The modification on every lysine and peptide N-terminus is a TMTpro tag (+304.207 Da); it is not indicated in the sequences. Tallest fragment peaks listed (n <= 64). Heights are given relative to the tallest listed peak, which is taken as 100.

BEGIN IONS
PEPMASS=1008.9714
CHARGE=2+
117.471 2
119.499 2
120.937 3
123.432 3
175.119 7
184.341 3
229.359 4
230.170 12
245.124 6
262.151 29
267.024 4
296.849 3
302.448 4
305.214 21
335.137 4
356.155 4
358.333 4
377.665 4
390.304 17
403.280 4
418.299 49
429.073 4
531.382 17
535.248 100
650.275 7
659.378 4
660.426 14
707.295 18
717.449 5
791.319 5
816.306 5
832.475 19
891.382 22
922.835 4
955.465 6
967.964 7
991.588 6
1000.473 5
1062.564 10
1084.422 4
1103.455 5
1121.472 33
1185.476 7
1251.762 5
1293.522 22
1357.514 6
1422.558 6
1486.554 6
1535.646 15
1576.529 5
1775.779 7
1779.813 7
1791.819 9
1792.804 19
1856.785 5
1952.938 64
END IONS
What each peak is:
175.12,y1 +R
262.15,y2 +S
535.25,y5 +GSE
650.28,y6 +D
1084.42,y10
1185.48,y11 +T
1357.51,y13 +GD
1486.55,y14 +E
418.30,b1 +L
531.38,b2 +L
660.43,b3 +E
717.45,b4 +G
832.48,b5 +D
1062.56,b7 +TE
245.12,y2-NH3
891.38,y9-CH4SO
1121.47,y11-CH4SO
1293.52,y13-CH4SO
1422.56,y14-CH4SO
1535.65,y15-CH4SO
791.32,y15-H2O 2+
390.30,a1
305.21,intact tag
Leading candidate: LLEGDTEGTM(ox)DGSESR
Confidence: near certain
PTMs: oxidation on M10
Chemical formula: C74[13C]7H134N20[15N]2O35S
Precursor mass error: +0.2 ppm
Bonds covered: 11 of 15
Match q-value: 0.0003
Source protein: Keratin, type I cytoskeletal 23 (Krt23, Q99PS0)
Residues: 374-389
Organism: Mus musculus
Precursor neutral mass: 2015.928 Da
Stretches of unproven order: G8-M10, G12-E14

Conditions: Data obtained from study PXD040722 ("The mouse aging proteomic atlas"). Biological source: Mus musculus. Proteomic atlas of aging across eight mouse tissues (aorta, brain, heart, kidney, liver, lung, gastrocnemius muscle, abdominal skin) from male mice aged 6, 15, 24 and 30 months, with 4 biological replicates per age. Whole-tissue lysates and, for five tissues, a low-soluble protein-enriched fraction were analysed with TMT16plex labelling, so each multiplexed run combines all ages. Sample conditions: strain: C57BL/6J; genotype: wild type; mixed in run: ages 6, 15, 24 and 30 months. The protease here was trypsin. Spectra from Orbitrap Fusion Lumos.